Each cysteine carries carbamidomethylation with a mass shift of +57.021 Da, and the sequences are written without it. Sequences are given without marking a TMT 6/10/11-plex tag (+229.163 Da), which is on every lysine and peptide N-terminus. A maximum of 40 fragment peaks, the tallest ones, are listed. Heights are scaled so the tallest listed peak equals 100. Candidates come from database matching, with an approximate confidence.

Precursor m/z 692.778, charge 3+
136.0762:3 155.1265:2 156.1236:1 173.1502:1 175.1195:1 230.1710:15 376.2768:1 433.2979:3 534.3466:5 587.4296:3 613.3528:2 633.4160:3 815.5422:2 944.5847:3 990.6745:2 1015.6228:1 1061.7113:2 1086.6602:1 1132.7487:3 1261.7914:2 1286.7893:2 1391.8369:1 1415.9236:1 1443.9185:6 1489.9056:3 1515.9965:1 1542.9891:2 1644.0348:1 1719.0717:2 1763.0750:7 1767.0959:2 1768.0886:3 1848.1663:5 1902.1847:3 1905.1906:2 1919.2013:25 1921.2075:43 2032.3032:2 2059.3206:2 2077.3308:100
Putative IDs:
  KVEEAAKVTGK - 99%
Mods: only the fixed ones
Chemical formula: C82[13C]16H170N18[15N]4O25
Explained intensity: 22%
Bonds covered: 9 of 10
Precursor neutral mass: 2075.312 Da
Order taken from the database: V2-E3
Peak labels:
  230.17 tag ion
  376.28 y1
  433.30 y2
  534.35 y3
  587.43 b1
  633.42 y4
  815.54 b3
  944.58 b4
  990.67 y5
  1015.62 b5
  1061.71 y6
  1086.66 b6
  1132.75 y7
  1261.79 y8
  1415.92 a7
  1443.92 b7
  1489.91 y10
  1542.99 b8
  1644.03 b9

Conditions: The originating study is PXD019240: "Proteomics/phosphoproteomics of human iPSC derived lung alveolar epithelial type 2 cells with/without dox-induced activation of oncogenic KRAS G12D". The sample under study is from Homo sapiens. Sample conditions: strain: iPSC line with NKX2-1 GFP and SFTPC tdTomato reporters; material: iPSC-derived alveolar epithelial type 2 cells; genotype: doxycycline-inducible KRAS G12D in AAVS1; extract: whole proteome; tmt mix: doxycycline vs vehicle. Protease for the digest: trypsin. Spectrometer: Q Exactive HF-X. Charge deconvolution was applied to those fragments whose charge was readable.